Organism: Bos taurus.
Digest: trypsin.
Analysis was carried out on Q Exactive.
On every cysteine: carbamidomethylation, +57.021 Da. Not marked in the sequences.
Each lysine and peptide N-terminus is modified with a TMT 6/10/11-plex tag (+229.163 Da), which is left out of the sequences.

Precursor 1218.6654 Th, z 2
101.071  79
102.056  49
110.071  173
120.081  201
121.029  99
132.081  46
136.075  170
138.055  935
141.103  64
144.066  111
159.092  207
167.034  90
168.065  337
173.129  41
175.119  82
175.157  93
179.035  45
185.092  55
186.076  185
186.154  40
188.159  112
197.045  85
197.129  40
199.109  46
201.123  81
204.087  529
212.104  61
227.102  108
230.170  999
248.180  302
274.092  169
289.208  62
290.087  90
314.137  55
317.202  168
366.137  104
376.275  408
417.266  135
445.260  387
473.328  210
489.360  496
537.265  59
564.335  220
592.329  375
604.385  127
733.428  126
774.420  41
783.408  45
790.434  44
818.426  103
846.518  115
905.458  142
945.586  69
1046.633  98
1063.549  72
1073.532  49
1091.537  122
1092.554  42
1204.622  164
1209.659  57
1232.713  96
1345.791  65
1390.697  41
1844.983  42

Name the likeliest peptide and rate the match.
{"SQFPESWLWTVIEDLK": "99%"}

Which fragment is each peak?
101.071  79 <immonium Q>
102.056  49 <immonium E>
110.071  173 <?>
120.081  201 <immonium F>
121.029  99 <?>
132.081  46 <?>
136.075  170 <?>
138.055  935 <?>
141.103  64 <?>
144.066  111 <?>
159.092  207 <immonium W>
167.034  90 <?>
168.065  337 <?>
173.129  41 <internal-TV-CO>
175.119  82 <?>
175.157  93 <?>
179.035  45 <?>
185.092  55 <?>
186.076  185 <?>
186.154  40 <?>
188.159  112 <?>
197.045  85 <?>
197.129  40 <?>
199.109  46 <internal-PE-CO>
201.123  81 <internal-TV>
204.087  529 <?>
212.104  61 <?>
227.102  108 <internal-PE>
230.170  999 <cleaved tag>
248.180  302 <?>
274.092  169 <?>
289.208  62 <a(1)>
290.087  90 <?>
314.137  55 <internal-PES>
317.202  168 <b(1)>
366.137  104 <?>
376.275  408 <y(1)>
417.266  135 <a(2)>
445.260  387 <b(2)>
473.328  210 <?>
489.360  496 <y(2)>
537.265  59 <?>
564.335  220 <a(3)>
592.329  375 <b(3)>
604.385  127 <y(3)>
733.428  126 <y(4)>
774.420  41 <?>
783.408  45 <?>
790.434  44 <a(5)>
818.426  103 <b(5)>
846.518  115 <y(5)>
905.458  142 <b(6)>
945.586  69 <y(6)>
1046.633  98 <y(7)>
1063.549  72 <?>
1073.532  49 <b(7)-H2O>
1091.537  122 <b(7)>
1092.554  42 <?>
1204.622  164 <b(8)>
1209.659  57 <precursor-H2O++>
1232.713  96 <y(8)>
1345.791  65 <y(9)>
1390.697  41 <b(9)>
1844.983  42 <y(13)>

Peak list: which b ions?
b1, b2, b3, b5, b6, b7, b8 and b9.